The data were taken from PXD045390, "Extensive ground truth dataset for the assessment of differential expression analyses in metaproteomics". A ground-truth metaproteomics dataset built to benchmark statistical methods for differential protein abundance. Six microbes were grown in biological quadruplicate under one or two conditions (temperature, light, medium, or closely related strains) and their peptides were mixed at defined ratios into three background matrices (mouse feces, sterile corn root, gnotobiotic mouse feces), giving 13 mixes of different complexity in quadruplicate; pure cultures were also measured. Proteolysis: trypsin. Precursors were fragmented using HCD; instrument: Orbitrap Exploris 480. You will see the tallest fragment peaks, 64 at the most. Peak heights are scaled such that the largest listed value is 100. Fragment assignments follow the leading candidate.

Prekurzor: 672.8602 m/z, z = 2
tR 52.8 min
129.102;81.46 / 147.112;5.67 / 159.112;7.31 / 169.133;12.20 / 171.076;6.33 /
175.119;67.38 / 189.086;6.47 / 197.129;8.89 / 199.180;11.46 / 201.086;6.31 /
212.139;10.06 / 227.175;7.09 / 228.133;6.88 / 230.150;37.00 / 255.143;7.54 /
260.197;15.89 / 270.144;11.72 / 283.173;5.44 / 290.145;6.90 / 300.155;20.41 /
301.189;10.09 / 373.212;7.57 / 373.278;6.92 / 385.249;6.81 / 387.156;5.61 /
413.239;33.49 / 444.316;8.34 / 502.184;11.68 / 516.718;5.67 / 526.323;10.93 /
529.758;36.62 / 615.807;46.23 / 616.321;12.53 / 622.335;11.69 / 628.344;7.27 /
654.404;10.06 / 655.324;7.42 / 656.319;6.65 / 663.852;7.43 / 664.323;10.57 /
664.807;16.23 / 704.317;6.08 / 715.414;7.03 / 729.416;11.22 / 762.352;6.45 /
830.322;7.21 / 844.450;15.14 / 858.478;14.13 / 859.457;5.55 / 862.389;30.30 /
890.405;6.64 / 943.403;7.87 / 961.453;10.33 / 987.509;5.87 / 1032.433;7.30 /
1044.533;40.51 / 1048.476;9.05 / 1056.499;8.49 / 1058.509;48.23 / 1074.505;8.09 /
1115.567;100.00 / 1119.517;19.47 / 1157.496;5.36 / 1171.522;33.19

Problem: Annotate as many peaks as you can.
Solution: 175.119 is y1 | 212.139 is b2-H2O | 230.150 is b2 | 283.173 is b3-H2O | 290.145 is y2 | 301.189 is b3 | 622.335 is y11 2+ | 663.852 is precursor-H2O 2+ | 987.509 is y8 | 1044.533 is y9 | 1115.567 is y10

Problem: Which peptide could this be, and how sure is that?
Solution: TKAGEELNLVDR 0.99
Likely interfering peptide: DRDDEQAILDR/2 at m/z 673.32, with 715.414 is y6 | 830.322 is b7 | 844.450 is y7 | 1056.499 is b9 | 1074.505 is y9 | 1171.522 is b10